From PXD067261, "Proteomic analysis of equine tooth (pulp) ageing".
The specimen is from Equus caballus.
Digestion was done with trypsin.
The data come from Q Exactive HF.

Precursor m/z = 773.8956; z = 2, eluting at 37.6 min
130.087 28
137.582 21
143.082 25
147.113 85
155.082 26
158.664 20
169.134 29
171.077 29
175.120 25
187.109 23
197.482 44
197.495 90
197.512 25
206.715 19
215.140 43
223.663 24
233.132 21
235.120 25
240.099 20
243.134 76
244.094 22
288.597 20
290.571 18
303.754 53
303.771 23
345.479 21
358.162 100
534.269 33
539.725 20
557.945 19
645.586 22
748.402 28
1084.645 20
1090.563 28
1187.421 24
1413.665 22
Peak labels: 147.113: y1, 534.269: y4, 748.402: y6, 1090.563: y9, 243.134: b2, 358.162: b3, 130.087: y1-NH3, 215.140: a2
Likeliest peptide: LEDVDQVTLHSYK
Confidence: 0.99
Could also be: nothing close
Modified residues: none; Elemental formula: C68H107N17O24; Monoisotopic mass: 1545.7675 Da; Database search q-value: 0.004; Source protein: Inter-alpha-trypsin inhibitor heavy chain 2 (ITIH2, F7DAF6); Species: Equus caballus; Neutral mass: 1545.777 Da